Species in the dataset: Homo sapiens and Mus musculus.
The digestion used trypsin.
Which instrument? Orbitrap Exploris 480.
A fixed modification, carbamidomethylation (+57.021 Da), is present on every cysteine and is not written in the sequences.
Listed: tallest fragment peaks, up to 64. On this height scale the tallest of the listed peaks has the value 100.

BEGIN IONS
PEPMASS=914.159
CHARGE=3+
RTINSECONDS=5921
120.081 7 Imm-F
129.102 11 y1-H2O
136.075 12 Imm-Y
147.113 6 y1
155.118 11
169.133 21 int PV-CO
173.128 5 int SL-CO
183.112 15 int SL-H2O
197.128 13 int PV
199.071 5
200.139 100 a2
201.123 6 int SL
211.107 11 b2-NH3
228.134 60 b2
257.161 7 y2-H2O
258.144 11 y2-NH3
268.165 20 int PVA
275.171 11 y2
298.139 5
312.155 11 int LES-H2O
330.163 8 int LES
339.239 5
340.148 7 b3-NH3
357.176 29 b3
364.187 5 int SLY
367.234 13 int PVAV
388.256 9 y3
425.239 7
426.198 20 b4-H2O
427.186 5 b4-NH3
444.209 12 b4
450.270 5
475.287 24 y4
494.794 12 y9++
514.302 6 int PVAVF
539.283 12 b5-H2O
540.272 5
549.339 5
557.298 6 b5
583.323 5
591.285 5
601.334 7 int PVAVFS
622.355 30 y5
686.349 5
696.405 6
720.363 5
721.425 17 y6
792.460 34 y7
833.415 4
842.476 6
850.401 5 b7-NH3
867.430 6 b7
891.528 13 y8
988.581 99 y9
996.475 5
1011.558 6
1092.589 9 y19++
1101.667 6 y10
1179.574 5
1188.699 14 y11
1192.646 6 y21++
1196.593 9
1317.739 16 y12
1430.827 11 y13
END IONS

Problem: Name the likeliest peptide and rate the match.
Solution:
1. NLESLYFSNNKLESLPVAVFSLQK - very strong

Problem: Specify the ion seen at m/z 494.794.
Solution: The peak at m/z 494.794 is the ion y9++, which here means the last 9 residues (PVAVFSLQK), charge 2+.